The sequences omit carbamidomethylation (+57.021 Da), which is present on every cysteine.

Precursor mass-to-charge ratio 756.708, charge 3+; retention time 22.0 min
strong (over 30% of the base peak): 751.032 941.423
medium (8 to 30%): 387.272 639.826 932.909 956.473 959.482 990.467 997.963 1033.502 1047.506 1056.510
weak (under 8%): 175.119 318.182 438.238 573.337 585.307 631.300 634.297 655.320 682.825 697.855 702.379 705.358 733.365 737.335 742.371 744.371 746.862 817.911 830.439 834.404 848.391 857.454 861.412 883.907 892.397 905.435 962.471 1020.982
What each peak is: 175.119 y1 | 387.272 y3 | 573.337 y5 | 702.379 y6 | 830.439 y7 | 959.482 y8 | 639.826 y10 2+ | 817.911 y13 2+ | 956.473 y15 2+ | 1020.982 y16 2+ | 1056.510 y17 2+ | 634.297 b5 | 733.365 b6 | 990.467 b8 | 655.320 b10 2+ | 848.391 b13 2+ | 883.907 b14 2+ | 941.423 b15 2+ | 997.963 b16 2+ | 1047.506 b17 2+ | 932.909 b15-NH3 2+ | 962.471 a8 | 751.032 p-NH3 3+
Likeliest peptide: RAENYVQEYREQEADLVR
Reliability: near certain, 99%
Lower-ranked matches: none
Modified residues: none
Molecular formula: C96H150N30O34
Calculated monoisotopic mass: 2267.0931 Da
Bonds covered: 14 of 17
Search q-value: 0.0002
Order not fixed by the main ion series: N4-Y5, Q7-E8, Y9-R10

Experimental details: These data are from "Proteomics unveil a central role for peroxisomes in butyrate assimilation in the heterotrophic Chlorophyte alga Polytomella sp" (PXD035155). Sample from Polytomella sp. SAG 198.80. Sample conditions: strain: SAG 198.80; material: cells; medium: HAP medium with acetate (1 gC/L); time: exponential growth phase. Enzyme: trypsin. Data were collected on Q Exactive HF.